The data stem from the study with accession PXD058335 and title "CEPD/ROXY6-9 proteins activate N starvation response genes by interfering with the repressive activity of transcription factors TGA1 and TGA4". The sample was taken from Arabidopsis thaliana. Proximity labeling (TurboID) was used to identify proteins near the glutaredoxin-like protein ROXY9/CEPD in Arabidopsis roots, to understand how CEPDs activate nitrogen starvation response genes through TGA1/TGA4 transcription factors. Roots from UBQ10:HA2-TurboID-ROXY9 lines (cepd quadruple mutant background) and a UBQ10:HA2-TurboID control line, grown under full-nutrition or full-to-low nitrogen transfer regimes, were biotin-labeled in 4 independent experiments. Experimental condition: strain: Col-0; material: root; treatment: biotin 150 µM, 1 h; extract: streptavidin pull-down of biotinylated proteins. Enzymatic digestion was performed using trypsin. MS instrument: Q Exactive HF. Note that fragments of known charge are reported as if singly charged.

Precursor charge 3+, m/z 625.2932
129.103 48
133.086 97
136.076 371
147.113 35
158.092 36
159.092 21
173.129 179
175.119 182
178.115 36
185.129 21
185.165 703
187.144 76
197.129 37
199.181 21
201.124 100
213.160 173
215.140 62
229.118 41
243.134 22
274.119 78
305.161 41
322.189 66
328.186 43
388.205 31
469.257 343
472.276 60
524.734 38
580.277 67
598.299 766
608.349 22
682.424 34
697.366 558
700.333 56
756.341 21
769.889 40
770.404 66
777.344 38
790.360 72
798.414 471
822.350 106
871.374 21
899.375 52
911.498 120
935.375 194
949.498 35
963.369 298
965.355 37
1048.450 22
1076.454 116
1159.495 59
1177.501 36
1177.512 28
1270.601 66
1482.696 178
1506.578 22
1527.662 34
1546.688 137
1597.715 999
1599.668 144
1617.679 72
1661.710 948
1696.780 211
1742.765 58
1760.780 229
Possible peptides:
1. LVDM[Oxidation]ESSYLTVEFFR, carrying a sodium ion in place of a proton (+21.982 Da) at an undetermined site (90%)
From protein: Phragmoplastin DRP1C (DRP1C, Q8LF21); Position in protein: 480-494
Explained peaks:
ion	m/z
y1	175.12
y2	322.19
y3	469.26
y4	598.30
y5	697.37
y6	798.41
y7	911.50
y11++	700.33
y12	1546.69
y13	1661.71
y14	1760.78
b2	213.16
b3	328.19
b8	963.37
b9	1076.45
b10	1177.50
y1-NH3	158.09
y2-NH3	305.16
y13-CH4SO	1597.72
y13-H2O++	822.35
y14-CH4SO	1696.78
y14-H2O	1742.77
b8-CH4SO	899.38
b10-H2O	1159.50
a2	185.17
a8	935.38
internal-TV-CO	173.13
internal-LT-CO	187.14
internal-LT-H2O	197.13
internal-TV	201.12
internal-LT	215.14
internal-VE	229.12
Y immonium	136.08